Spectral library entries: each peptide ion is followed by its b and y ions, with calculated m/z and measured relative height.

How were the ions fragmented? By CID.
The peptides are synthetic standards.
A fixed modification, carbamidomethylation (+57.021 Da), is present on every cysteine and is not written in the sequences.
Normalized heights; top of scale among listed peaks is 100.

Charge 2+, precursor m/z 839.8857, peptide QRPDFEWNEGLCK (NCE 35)
307.143	15	y2
477.249	23	y4
480.222	31	b7(2+)
497.247	38	b4
601.765	8	b9(2+)
606.292	15	y5
644.315	8	b5
686.818	8	b11(2+)
720.334	15	y6
766.833	31	b12(2+)
773.358	15	b6
775.856	100	y12(2+)
906.414	23	y7
959.437	15	b7
1035.456	8	y8
1182.525	62	y9
1202.522	23	b9
1372.628	23	b11
1394.604	23	y11

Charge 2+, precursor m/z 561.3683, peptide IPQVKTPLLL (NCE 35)
211.144	4	b2
245.186	6	y2
339.203	3	b3
382.737	3	b7(2+)
438.271	9	b4
439.279	17	b8(2+)
455.323	4	y4
456.300	3	y8(2+)
495.821	45	b9(2+)
504.826	100	y9(2+)
566.366	1	b5
667.414	5	b6
684.465	9	y6
764.466	2	b7
783.534	8	y7
877.551	12	b8
911.592	10	y8
990.635	2	b9
1008.645	1	y9

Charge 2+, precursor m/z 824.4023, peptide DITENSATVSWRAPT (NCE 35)
288.155	7	y3
330.166	1	b3
444.257	34	y4
459.209	2	b4
494.764	2	y9(2+)
573.251	3	b5
630.336	27	y5
660.284	7	b6
680.828	6	b12(2+)
710.347	17	y13(2+)
716.347	18	b13(2+)
717.368	100	y6
731.321	7	b7
764.873	24	b14(2+)
816.436	16	y7
832.368	2	b8
917.484	16	y8
931.437	24	b9
988.521	7	y9
1018.469	9	b10
1075.553	7	y10
1189.596	7	y11
1204.548	9	b11
1360.649	27	b12
1431.686	41	b13

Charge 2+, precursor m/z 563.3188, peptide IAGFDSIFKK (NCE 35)
185.128	5	b2
242.150	3	b3
275.208	3	y2
311.700	2	y5(2+)
369.213	1	y6(2+)
389.218	31	b4
422.276	5	y3
442.747	6	y7(2+)
471.258	57	y8(2+)
490.266	3	b9(2+)
504.245	8	b5
506.777	100	y9(2+)
535.360	46	y4
591.277	15	b6
622.392	14	y5
704.361	3	b7
737.419	16	y6
851.430	35	b8
884.488	5	y7
941.509	32	y8
979.525	4	b9
1012.546	9	y9

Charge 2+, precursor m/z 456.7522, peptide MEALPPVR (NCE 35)
175.119	2	y1
234.650	2	y4(2+)
261.090	23	b2
332.127	21	b3
371.240	2	y3
445.212	55	b4
468.293	100	y4
581.377	11	y5
652.414	42	y6
781.457	4	y7

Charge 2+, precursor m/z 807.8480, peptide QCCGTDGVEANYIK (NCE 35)
260.197	6	y2
289.096	4	b2
423.260	13	y3
449.127	3	b3
506.149	2	b4
537.303	26	y4
607.196	5	b5
608.340	46	y5
663.803	22	y12(2+)
722.223	17	b6
737.383	100	y6
743.819	15	y13(2+)
779.245	6	b7
836.451	10	y7
878.313	8	b8
893.473	78	y8
1007.356	6	b9
1008.500	45	y9
1078.393	6	b10
1109.547	12	y10
1166.569	23	y11
1192.436	5	b11
1326.599	21	y12
1355.499	3	b12
1468.583	4	b13

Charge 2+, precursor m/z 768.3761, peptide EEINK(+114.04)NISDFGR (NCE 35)
232.140	6	y2
259.092	3	b2
372.177	3	b3
379.209	52	y3
486.219	2	b4
494.236	27	y4
521.762	1	b8(2+)
525.770	8	y8(2+)
581.268	100	y5
582.791	38	y9(2+)
639.333	63	y10(2+)
652.810	2	b10(2+)
681.320	2	b11(2+)
694.352	36	y6
703.855	9	y11(2+)
728.357	13	b5
808.395	72	y7
842.400	3	b6
955.484	18	b7
1042.516	7	b8
1050.533	22	y8
1157.543	16	b9
1164.576	21	y9
1277.660	3	y10
1304.612	6	b10
1361.633	2	b11

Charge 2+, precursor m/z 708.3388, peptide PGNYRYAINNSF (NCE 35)
253.118	4	y2
269.124	3	b3
367.161	3	y3
411.698	3	b7(2+)
432.188	1	b4
468.240	6	b8(2+)
481.204	11	y4
525.262	22	b9(2+)
574.280	27	y9(2+)
582.283	50	b10(2+)
588.289	18	b5
594.288	15	y5
625.799	41	b11(2+)
659.812	1	y11(2+)
665.325	3	y6
751.352	14	b6
822.389	41	b7
828.389	5	y7
935.473	100	b8
984.490	5	y8
1049.516	32	b9
1147.553	5	y9
1163.559	7	b10
1250.591	1	b11
1261.596	3	y10
1318.617	3	y11

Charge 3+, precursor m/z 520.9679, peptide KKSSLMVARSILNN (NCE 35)
247.104	10	y2
338.197	3	b6(2+)
344.229	1	b3
360.188	11	y3
387.731	6	b7(2+)
423.249	4	b8(2+)
443.759	2	y8(2+)
473.272	2	y4
501.300	10	b9(2+)
509.279	22	y9(2+)
544.345	4	b5
560.304	2	y5
601.358	37	b11(2+)
609.337	2	y11(2+)
652.853	1	y12(2+)
657.900	54	b12(2+)
675.386	4	b6
714.921	100	b13(2+)
716.405	28	y6
716.901	4	y13(2+)
787.442	3	y7
886.510	1	y8

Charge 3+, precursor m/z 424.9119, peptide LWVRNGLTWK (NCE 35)
300.171	14	b2
434.240	3	y3
437.748	2	y7(2+)
487.283	100	y8(2+)
580.322	40	y9(2+)

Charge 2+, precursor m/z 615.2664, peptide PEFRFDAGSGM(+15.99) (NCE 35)
223.075	31	y2
227.103	14	b2
310.107	22	y3
339.174	2	b5(2+)
367.128	22	y4
374.171	9	b3
396.687	4	b6(2+)
428.685	5	y8(2+)
432.206	3	b7(2+)
438.165	48	y5
460.717	5	b8(2+)
502.219	22	y9(2+)
504.233	16	b9(2+)
530.272	36	b4
532.743	22	b10(2+)
553.192	14	y6
566.740	27	y10(2+)
677.341	18	b5
700.261	17	y7
792.367	100	b6
856.362	14	y8
863.405	100	b7
920.426	67	b8
1003.430	56	y9
1007.458	58	b9
1064.480	70	b10
1132.473	9	y10

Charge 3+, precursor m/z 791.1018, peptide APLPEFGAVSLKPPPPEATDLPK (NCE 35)
282.181	2	b3
357.250	3	y3
484.258	7	y9(2+)
532.785	3	y10(2+)
581.311	48	y11(2+)
644.361	1	y6
645.359	7	y12(2+)
654.372	1	b13(2+)
655.345	2	b6
701.901	2	y13(2+)
702.898	1	b14(2+)
712.366	2	b7
745.417	5	y14(2+)
751.424	2	b15(2+)
773.404	11	y7
783.404	3	b8
830.469	2	y16(2+)
858.980	3	y17(2+)
864.472	1	b17(2+)
870.457	2	y8
882.472	3	b9
932.514	7	y18(2+)
967.509	6	y9
969.504	3	b10
997.036	3	y19(2+)
1008.028	5	b20(2+)
1045.562	100	y20(2+)
1064.562	10	y10
1082.588	7	b11
1102.104	14	y21(2+)
1150.630	1	y22(2+)
1161.615	19	y11
1210.683	15	b12